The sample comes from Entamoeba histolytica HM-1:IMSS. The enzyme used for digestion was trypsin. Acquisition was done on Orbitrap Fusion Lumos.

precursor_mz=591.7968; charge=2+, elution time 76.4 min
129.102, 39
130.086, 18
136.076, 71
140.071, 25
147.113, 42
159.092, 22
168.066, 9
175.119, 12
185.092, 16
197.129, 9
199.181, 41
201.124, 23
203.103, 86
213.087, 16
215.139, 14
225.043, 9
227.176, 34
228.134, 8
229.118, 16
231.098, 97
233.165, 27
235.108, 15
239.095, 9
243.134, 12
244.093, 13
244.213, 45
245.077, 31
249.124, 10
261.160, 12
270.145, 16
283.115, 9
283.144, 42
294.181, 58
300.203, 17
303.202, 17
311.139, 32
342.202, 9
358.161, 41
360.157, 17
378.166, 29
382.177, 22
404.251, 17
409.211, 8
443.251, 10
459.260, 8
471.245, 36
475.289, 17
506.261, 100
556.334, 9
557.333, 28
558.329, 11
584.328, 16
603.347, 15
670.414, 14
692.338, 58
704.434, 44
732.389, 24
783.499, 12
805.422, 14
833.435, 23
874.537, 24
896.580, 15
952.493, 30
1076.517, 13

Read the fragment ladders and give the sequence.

Precursor neutral mass is 1181.579 Da (m/z 591.7968, charge state 2+).

The y-ion series, read from the C-terminus, with a start of 19.018 (water plus a proton):
y1 147.113: +128.095 = K
y2 294.181: +147.068 = F
y3 409.211: +115.030 = D
y4 506.261: +97.050 = P
y5 692.338: +186.077 = W
y6 805.422: +113.084 = L/I
y7 952.493: +147.071 = F
Step from the final y ion to the whole peptide (MH+): 230.09 = a gap that could be E + T, or M + V

From the N-terminus, the b series, with one proton (1.007) as its origin:
b2 231.098: +230.091 = a gap that could be E + T, or M + V
b3 378.166: +147.068 = F

That gives [gap 230.091]FLWPDFK; these steps do not settle the rest. I and L are not distinguished.

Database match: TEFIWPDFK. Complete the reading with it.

230.091: TE, 230.090 by calculation
Its calculated mass is 1181.576 Da, and the precursor gives 1181.579.

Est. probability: 99%
Marked peaks: 506.261 [y4]; 231.098 [b2]; 203.103 [a2]; 294.181 [y2]; 692.338 [y5]; 147.113 [y1]; 129.102 [y1-H2O]; 952.493 [y7]; 378.166 [b3]; 159.092 [imm(W)]; 130.086 [y1-NH3]; 360.157 [b3-H2O]; 213.087 [b2-H2O]; 805.422 [y6]; 409.211 [y3]